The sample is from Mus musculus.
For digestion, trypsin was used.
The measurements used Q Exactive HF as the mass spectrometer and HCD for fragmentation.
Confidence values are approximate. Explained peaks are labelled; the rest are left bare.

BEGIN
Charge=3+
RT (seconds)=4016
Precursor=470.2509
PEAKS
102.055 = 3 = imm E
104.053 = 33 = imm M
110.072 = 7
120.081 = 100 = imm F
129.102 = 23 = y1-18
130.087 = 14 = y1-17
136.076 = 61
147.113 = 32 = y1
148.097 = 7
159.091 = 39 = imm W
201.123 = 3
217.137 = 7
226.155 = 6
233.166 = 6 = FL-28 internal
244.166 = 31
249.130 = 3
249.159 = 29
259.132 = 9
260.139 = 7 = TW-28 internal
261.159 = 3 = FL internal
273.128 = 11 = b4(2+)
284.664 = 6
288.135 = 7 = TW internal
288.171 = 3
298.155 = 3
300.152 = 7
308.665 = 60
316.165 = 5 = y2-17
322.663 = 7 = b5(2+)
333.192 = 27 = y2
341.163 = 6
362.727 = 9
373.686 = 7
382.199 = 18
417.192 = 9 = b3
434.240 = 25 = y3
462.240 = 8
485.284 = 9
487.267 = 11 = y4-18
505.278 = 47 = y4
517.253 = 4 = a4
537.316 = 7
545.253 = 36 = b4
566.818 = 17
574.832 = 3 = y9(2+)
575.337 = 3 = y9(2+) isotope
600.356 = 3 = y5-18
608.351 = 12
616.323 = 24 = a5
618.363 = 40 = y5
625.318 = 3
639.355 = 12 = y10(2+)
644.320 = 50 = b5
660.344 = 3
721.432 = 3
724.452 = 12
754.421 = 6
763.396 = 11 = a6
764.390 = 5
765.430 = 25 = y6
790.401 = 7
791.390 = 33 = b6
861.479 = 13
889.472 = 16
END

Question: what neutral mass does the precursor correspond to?
Multiplying (m/z − 1.00728) by 3 gives a neutral mass of 1407.731 Da.

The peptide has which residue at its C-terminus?
Lysine, written K.

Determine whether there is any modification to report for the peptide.
No modification to report.

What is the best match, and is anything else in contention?
- MERQVFLATWK	confident, 99%

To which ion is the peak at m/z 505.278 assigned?
Identity of m/z 505.278: y4 - the last 4 residues (ATWK), charge 1+.